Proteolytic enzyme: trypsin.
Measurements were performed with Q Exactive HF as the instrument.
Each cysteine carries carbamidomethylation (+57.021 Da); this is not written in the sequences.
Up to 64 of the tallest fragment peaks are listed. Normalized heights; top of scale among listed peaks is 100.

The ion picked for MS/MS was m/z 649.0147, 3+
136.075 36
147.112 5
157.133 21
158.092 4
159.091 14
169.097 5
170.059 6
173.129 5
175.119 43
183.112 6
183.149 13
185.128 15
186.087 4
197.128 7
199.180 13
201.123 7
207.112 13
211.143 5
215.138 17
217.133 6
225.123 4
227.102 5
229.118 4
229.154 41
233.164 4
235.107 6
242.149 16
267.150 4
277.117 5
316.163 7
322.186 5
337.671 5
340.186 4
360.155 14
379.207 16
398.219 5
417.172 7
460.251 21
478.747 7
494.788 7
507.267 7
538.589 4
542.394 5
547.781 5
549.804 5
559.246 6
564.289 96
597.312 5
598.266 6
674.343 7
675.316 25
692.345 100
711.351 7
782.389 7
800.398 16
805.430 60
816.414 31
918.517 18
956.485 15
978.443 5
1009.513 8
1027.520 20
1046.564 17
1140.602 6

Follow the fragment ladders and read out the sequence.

The 3+ precursor ion, m/z 649.0147, has neutral mass 1944.022 Da.

y ions read from the C-terminal end; the starting point is water plus a proton (19.018):
y1 175.119: +156.101 = R
y2 322.186: +147.067 = F
y3 379.207: +57.021 = G
y4 507.267: +128.060 = Q
y5 564.289: +57.022 = G
y6 692.345: +128.056 = Q
y7 805.430: +113.085 = L/I
y8 918.517: +113.087 = L/I
y ion 1046.564: +128.047 = possibly Q, or A + G (order not shown)
Spacing between the final y ion and MH+: 898.47 = an open gap

b-ion ladder, read starting at the N-terminus, from a single proton (1.007):
b2 185.128: +184.121 = possibly A + L/I (order not shown)
b3 242.149: +57.021 = G
b ion 800.398: +558.249 = an open gap
b ion 956.485: +156.087 = possibly R, or G + V (order not shown)
b ion 1027.520: +71.035 = A
b ion 1140.602: +113.082 = L/I

b 800.398 plus y 1046.564 differs from the neutral mass plus two protons by 99.07 = V
b 956.485 plus y 1046.564 differs from the neutral mass plus two protons by 57.01 = G

Partial sequence: (184.121 Da)G(558.249 Da)VGALLQGQGFR. Read L as L or I.

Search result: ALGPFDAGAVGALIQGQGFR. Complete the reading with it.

184.121 = AL (calculated 184.121)
558.249 = PFDAGA (calculated 558.244)
Whole peptide: calculated 1944.022 Da, measured 1944.022.

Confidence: firm
Assigned peaks:
ion	m/z
a2	157.13
y1-NH3	158.09
y1	175.12
b2	185.13
QG internal	186.09
b3	242.15
y2	322.19
PFD internal	360.16
y3	379.21
y4	507.27
PFDAGA internal	559.25
y5	564.29
y6-NH3	675.32
y6	692.35
b8-H2O	711.35
b9-H2O	782.39
b9	800.40
y7	805.43
y8	918.52
b11	956.49
b12-H2O	1009.51
b12	1027.52
y10	1046.56
b13	1140.60